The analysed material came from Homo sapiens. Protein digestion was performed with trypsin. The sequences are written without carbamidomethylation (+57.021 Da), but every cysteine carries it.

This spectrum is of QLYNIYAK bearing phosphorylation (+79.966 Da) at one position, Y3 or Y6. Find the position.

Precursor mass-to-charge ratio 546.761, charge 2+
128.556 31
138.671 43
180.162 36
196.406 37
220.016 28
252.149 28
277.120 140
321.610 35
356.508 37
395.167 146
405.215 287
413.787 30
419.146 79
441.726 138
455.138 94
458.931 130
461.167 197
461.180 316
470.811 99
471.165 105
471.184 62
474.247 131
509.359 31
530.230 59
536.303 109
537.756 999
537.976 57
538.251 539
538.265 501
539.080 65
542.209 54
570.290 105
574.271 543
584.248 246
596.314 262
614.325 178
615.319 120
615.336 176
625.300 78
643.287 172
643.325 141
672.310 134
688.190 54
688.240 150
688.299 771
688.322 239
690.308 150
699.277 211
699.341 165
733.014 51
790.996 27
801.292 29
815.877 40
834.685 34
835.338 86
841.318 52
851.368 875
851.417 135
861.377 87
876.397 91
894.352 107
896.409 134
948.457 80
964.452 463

The ion evidence from y3 at 461.180, y4 at 574.271 and y5 at 688.299 matches a modified Y6 and not a modification on Y3. site: Y6 | peptide: QLYNIY(ph)AK.

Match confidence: 98%
Fragment assignments: 537.756 parent-H2O++, 851.368 y6, 688.299 y5, 574.271 y4, 538.251 parent-NH3++, 964.452 y7, 461.180 y3, 405.215 b3, 614.325 b5-H2O, 615.319 b5-NH3, 471.165 int NIY(ph)